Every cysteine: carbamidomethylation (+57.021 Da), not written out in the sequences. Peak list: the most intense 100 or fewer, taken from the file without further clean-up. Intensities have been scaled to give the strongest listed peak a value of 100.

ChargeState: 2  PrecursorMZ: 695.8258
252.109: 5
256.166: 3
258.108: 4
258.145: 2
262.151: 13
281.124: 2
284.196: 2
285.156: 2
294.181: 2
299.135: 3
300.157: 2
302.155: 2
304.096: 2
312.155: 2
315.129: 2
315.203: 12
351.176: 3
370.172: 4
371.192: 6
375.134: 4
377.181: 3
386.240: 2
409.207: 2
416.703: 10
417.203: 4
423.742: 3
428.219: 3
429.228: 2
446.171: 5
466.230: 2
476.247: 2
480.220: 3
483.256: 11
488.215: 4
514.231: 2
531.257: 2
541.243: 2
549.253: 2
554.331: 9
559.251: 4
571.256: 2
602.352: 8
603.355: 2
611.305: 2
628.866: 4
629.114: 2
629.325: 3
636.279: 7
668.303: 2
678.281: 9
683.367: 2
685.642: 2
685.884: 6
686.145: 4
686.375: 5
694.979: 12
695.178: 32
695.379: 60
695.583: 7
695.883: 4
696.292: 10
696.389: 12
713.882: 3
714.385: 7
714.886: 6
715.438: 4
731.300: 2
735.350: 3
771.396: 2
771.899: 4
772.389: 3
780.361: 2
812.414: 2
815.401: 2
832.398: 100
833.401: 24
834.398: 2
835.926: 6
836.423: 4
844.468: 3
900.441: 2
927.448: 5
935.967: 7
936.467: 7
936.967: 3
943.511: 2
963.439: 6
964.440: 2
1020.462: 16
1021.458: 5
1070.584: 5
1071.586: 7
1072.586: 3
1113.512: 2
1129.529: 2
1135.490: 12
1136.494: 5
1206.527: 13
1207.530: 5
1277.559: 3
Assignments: 262.15 = y2+, 377.18 = y3+, 476.25 = y4+, 636.28 = y5+, 735.35 = y6+, 832.40 = y7+, 416.70 = y7++, 963.44 = y8+, 1020.46 = y9+, 1135.49 = y10+, 1206.53 = y11+, 1277.56 = y12+, 256.17 = b3+, 371.19 = b4+, 428.22 = b5+, 559.25 = b6+, 541.24 = b6-H2O+, 531.26 = a6+, 258.11 = internal AAD, 304.10 = internal DGM, 315.13 = internal AADG, 375.13 = internal CVD, 571.26 = internal PVCVD, 417.20 = y7++ isotope, 833.40 = y7+ isotope, 834.40 = y7+ 2nd isotope, 964.44 = y8+ isotope, 1021.46 = y9+ isotope, 1136.49 = y10+ isotope, 1207.53 = y11+ isotope
Sequence: LAADGMPVCVDSR
Estimated confidence: confident
Lower-ranked matches: none close
Elemental formula: C56H95N17O20S2
Cleavages seen: 11 of 12
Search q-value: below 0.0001
Protein match: D-beta-D-heptose 7-phosphate kinase (MXAN_4710, Q1D3A1)
Order taken from the database: S12-R13

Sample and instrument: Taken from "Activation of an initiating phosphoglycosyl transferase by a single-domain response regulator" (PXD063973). Sampled organism(s): Myxococcus xanthus DK 1622. Sample conditions: strain: DK1622 background; material: cells. The proteins were cleaved with trypsin. MS/MS on Orbitrap Exploris 480, fragmentation by HCD.